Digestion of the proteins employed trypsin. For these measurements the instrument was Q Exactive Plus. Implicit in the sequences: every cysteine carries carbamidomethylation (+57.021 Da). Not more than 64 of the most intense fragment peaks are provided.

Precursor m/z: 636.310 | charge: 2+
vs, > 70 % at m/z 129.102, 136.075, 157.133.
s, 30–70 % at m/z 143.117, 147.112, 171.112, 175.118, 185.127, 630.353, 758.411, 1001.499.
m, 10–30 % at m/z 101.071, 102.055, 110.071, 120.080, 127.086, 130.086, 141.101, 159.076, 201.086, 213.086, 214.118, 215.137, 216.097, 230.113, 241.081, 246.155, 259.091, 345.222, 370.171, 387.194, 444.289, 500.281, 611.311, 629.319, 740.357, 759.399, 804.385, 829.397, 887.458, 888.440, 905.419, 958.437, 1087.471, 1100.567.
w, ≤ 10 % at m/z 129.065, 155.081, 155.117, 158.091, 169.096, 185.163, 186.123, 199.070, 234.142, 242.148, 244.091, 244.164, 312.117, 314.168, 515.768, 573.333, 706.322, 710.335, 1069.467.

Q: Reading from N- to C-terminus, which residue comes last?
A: Lysine (K).

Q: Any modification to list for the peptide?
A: Yes, record oxidation on H9.

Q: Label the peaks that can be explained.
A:
147.112,y1
234.142,y2
387.194,y3
500.281,y4
629.319,y5
829.397,y7
958.437,y8
1087.471,y9
185.127,b2
314.168,b3
129.102,y1-H2O
130.086,y1-NH3
370.171,y3-NH3
611.311,y5-H2O
740.357,y6-H2O
1069.467,y9-H2O
157.133,a2
102.055,E immonium
110.071,H immonium

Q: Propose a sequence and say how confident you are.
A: AIEEAEEIH[Oxidation]SK
Conf.: 90%
Runners-up: none in contention

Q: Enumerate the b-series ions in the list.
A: b2 and b3.

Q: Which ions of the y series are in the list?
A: y1, y2, y3, y4, y5, y7, y8 and y9.

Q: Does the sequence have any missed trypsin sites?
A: Zero.